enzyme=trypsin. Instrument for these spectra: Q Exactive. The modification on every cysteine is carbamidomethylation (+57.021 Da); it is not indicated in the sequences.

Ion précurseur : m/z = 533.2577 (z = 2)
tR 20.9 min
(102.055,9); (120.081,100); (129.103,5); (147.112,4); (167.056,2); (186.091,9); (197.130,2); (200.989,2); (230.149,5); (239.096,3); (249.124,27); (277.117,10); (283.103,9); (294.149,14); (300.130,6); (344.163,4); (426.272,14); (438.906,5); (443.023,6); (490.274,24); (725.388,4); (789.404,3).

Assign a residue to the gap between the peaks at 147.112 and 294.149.
The gap amounts to 147.037; the matching residue is methionine (M) with oxidation at residue mass 147.035.

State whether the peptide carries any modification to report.
Yes, record oxidation on M8.

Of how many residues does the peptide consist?
Residues: 9.

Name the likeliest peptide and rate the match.
- FENGQPVM(ox)K | 98%

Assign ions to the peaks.
147.112  y1
294.149  y2
490.274  y4
789.404  y7
277.117  b2
129.103  y1-H2O
230.149  y2-CH4SO
426.272  y4-CH4SO
249.124  a2
197.130  internal PV
300.130  internal NGQ
344.163  internal PVM(ox)
102.055  Imm-E
120.081  Imm-F

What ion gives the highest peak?
m/z 120.081, ion Imm-F, the immonium ion of phenylalanine.

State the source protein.
Amino acid carrier protein (HMPREF9195_00953, A0AA87TF55, Treponema medium), residues 341 to 349.

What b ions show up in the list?
b2.

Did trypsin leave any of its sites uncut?
There are none.